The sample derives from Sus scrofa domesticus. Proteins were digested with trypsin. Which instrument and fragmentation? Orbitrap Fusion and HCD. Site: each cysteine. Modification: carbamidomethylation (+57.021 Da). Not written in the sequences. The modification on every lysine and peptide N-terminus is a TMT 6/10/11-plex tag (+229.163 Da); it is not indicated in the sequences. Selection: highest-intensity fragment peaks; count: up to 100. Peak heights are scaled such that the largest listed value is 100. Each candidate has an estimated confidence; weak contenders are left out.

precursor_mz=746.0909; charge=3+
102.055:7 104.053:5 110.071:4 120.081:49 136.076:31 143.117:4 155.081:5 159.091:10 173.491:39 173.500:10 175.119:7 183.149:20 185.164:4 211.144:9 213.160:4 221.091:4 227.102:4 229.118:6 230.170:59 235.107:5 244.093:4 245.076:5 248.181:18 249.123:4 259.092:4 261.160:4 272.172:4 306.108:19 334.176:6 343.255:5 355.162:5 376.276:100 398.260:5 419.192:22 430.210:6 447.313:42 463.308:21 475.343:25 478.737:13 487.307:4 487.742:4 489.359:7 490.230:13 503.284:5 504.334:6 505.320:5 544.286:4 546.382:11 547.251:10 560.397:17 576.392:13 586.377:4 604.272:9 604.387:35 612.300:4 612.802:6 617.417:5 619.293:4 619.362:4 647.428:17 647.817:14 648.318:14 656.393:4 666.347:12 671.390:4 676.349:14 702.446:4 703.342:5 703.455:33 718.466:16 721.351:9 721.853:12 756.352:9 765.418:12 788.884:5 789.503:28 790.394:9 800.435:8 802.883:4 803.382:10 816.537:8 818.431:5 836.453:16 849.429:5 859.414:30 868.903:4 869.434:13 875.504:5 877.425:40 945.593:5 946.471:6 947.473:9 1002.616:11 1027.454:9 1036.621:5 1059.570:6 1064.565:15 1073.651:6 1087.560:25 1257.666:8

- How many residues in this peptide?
  Residue count: 17.

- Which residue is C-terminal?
  Lysine (K).

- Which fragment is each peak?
  y1 +K: 376.28
y2 +V: 475.34
y3 +E: 604.39
y4 +V: 703.46
y5 +L: 816.54
y7 +GY: 1036.62
b2 +PA: 398.26
b4 +YD: 676.35
b6 +GG: 790.39
b7 +S: 877.43
b9 +PI: 1087.56
b11 +IG: 1257.67
y3-H2O: 586.38
b7-H2O: 859.41
a7: 849.43
a9: 1059.57
int IGY: 334.18
immonium E: 102.06
immonium Y: 136.08
whole tag: 230.17

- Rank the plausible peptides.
  PAYDGGSPIIGYLVEVK (99%)